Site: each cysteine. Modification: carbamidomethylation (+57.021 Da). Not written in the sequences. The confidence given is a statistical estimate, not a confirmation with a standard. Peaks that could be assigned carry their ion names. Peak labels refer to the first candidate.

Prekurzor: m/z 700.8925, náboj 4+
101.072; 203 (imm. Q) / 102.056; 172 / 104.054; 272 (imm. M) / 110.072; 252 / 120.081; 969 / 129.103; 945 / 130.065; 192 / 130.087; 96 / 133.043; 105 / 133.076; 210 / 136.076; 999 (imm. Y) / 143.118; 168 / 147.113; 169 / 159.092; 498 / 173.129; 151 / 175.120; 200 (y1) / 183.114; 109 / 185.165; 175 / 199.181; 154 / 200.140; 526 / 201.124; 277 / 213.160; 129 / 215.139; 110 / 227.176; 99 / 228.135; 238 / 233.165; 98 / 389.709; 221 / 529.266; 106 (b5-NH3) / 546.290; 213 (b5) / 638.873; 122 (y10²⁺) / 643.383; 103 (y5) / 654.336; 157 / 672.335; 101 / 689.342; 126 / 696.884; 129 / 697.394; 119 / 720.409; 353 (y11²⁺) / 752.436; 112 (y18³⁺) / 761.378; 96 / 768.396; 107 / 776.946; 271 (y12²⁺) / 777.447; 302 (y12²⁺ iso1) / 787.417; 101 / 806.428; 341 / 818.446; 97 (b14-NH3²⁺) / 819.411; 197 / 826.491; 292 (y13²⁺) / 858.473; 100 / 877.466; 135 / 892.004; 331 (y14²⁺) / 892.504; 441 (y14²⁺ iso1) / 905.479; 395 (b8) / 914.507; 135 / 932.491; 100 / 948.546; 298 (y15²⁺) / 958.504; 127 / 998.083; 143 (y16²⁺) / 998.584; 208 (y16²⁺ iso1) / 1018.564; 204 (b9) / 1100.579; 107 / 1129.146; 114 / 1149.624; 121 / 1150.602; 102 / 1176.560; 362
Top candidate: KTTTNPYVLMVLYKDKVYNIQIR
ID confidence: probable, 90%
Other candidates: -
Modifications: none
Chemical formula: C129H210N32O35S
Calculated mass: 2799.5357 Da
Precursor mass error: +1.8 ppm
Explained intensity: 39%
Bond coverage: 10 of 22
From protein: Lymphocyte cytosolic protein 2 (LCP2, Q13094)
Protein's organism: Homo sapiens

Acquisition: The sample comes from Homo sapiens. This is a methods study that refines preparation of the anti-K-GG (di-glycine remnant) antibody for routine enrichment and quantification of ubiquitination sites. Triple-SILAC Jurkat cells were left untreated or treated with the proteasome inhibitor MG132 or the deubiquitinase inhibitor PR-619, K-GG enriched and fractionated by basic reversed-phase chromatography. Separate runs titrate the protein input amount and the amount of crosslinked antibody. Sample details: extract: K-GG peptide immunoprecipitation. Digest: trypsin. MS/MS fragmentation: HCD.